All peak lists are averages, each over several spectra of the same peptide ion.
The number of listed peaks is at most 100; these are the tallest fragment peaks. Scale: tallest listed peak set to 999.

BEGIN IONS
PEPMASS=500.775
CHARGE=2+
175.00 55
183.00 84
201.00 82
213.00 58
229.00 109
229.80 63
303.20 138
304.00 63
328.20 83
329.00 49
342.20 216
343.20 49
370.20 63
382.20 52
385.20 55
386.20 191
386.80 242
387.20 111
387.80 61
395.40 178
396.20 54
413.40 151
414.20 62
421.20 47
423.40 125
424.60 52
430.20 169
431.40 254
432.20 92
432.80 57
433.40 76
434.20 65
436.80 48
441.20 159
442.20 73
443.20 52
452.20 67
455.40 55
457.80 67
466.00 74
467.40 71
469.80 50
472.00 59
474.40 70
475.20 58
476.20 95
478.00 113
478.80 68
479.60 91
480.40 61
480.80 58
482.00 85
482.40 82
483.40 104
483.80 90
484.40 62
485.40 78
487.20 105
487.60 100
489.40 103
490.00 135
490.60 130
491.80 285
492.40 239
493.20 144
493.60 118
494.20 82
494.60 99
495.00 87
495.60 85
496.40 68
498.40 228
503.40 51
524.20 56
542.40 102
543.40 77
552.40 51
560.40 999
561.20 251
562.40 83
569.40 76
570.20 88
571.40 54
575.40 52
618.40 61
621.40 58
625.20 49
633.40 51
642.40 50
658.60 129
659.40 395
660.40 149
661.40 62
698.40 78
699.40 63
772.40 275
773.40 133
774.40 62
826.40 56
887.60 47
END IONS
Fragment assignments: 175.00 (y1) | 201.00 (a2) | 229.00 (b2) | 303.20 (y2) | 342.20 (b3) | 386.80 (y6(2+)) | 431.40 (y3) | 432.20 (y3 iso1) | 441.20 (b4) | 491.80 (precursor-18(2+)) | 552.40 (b5-18) | 560.40 (y4) | 570.20 (b5) | 659.40 (y5) | 660.40 (y5 iso1) | 698.40 (b6) | 772.40 (y6) | 773.40 (y6 iso1) | 826.40 (b7) | 887.60 (y7)
Possible sequences:
* LDLVEQQR (prob. 99%)
Formula: C42H73N13O15
Intensity explained: 36%
Cleavages seen: 7 of 7
Order not fixed by the main ion series: none

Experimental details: The sample was taken from Danio rerio. Dissociation method: CID. Fragments were measured at unit resolution, so match them within 0.5 m/z.